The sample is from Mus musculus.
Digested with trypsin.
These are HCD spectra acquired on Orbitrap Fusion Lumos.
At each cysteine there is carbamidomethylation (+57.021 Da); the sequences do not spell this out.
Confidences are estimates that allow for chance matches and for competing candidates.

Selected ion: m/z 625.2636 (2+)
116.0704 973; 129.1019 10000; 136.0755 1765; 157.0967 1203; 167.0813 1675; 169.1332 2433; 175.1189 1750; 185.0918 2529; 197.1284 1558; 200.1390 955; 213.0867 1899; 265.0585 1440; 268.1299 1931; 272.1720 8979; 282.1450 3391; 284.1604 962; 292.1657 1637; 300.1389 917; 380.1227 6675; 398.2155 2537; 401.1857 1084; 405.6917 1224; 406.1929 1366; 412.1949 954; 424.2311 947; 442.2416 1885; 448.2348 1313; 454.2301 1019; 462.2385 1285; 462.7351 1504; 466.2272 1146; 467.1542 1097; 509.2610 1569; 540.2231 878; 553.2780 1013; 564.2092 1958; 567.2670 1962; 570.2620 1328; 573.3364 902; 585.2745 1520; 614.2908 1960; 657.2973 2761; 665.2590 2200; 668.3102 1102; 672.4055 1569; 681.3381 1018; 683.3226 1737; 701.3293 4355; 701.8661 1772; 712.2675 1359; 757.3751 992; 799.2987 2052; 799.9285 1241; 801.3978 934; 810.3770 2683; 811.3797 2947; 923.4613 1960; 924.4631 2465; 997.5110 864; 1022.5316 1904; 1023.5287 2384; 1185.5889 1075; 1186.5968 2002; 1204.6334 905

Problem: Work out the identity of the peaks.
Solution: y1 = 116.0704, y3 = 380.1227, y4 = 467.1542, y5 = 564.2092, y6 = 665.2590, b2 = 185.0918, b5 = 454.2301, b6 = 585.2745, y2-H2O = 265.0585, y3-H3PO4 = 282.1450, y5-H3PO4 = 466.2272, b2-H2O = 167.0813, b3-H2O = 268.1299, b6-H2O = 567.2670, b7-H2O = 668.3102, a2 = 157.0967, int(PAM) = 300.1389, int(TPAM) = 401.1857

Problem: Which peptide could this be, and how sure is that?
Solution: PSTPAMTPSPS[+79.9663]P
Confidence: fairly confident, 95%

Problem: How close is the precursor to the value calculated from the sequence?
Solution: Calculated m/z 625.2622 implies an error of +2.3 ppm.

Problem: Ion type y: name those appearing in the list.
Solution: y1, y3, y4, y5 and y6.

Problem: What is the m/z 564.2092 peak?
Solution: Ion y5 is the peak at m/z 564.2092: the last 5 residues (PSPSP), charge 1+.